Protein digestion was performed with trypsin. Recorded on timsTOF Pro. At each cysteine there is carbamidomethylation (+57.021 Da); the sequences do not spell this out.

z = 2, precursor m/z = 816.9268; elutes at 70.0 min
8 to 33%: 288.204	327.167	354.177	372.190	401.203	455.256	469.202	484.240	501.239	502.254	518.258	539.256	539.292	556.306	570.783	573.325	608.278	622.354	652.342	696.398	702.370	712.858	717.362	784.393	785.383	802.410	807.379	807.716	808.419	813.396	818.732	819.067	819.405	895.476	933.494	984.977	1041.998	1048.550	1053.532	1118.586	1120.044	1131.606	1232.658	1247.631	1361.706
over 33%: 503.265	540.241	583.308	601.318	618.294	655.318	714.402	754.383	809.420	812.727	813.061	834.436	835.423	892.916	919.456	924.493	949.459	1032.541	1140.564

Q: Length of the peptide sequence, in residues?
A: Its length is 15 residues.

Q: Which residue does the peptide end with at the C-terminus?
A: Lysine (K)

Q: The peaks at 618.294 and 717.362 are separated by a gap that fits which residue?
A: The distance between the peaks is 99.068, which fits the residue mass of valine (V), 99.068.

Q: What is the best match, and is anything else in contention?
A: TGIETVITTVDPQMK, 0.99

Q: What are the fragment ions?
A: 919.456 is y8, 503.265 is y4, 1032.541 is y9, 583.308 is b6-H2O, 601.318 is b6, 618.294 is y5, 714.402 is b7, 484.240 is b5-H2O, 502.254 is b5, 696.398 is b7-H2O, 401.203 is b4, 1131.606 is y10, 717.362 is y6, 573.325 is a6, 1232.658 is y11, 808.419 is p-NH3²⁺, 1361.706 is y12

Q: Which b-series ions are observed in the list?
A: b4, b5, b6 and b7.